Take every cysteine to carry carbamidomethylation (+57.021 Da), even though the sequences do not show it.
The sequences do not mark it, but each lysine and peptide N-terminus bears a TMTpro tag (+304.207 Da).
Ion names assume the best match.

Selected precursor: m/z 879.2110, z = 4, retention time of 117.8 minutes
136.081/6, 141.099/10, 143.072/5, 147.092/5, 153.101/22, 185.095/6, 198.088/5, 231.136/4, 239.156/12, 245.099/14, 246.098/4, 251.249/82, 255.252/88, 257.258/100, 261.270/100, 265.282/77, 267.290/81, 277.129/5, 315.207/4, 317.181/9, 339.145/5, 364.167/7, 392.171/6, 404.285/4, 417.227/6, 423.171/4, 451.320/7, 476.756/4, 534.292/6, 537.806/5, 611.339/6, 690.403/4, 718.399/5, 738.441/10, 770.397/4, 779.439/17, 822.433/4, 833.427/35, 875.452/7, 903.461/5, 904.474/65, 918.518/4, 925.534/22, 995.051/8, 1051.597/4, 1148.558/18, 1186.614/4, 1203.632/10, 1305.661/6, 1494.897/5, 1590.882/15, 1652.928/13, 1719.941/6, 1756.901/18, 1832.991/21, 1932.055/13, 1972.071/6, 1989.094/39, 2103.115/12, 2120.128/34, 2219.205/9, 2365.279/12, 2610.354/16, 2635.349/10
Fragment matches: y1+ +K 451.320 | y7++ 738.441 | y8+ +D 1590.882 | y10+ +NQ 1832.991 | y11+ +V 1932.055 | y12+ +G 1989.094 | y12++ 995.051 | y13+ +M 2120.128 | y14+ +V 2219.205 | y17+ +PM(+15.99)F 2610.354 | y17++ 1305.661 | b5+ 718.399 | b6+ +D 833.427 | b7+ +A 904.474 | b9+ +PM(+15.99) 1148.558 | y12-NH3+ 1972.071 | y13-NH3+ 2103.115
Assignment: SAPSADAPM(+15.99)FVMGVNQDKYDNSLK
Reliability: medium
Other candidates: SAPSADAP(+15.99)MFVMGVNQDKYDNSLK (very low)
These differ only in where the modification sits.
Measured neutral mass: 3512.815 Da

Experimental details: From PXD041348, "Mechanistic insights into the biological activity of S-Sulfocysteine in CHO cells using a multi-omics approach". Species sampled: Cricetulus griseus. Experimental condition: run type: fraction series; strain: CHO-K1 GS; material: cells; extract: tryptic peptides, high pH reversed-phase fraction; fraction: fraction 3. Protein digestion was performed with trypsin. Instrument: timsTOF Pro.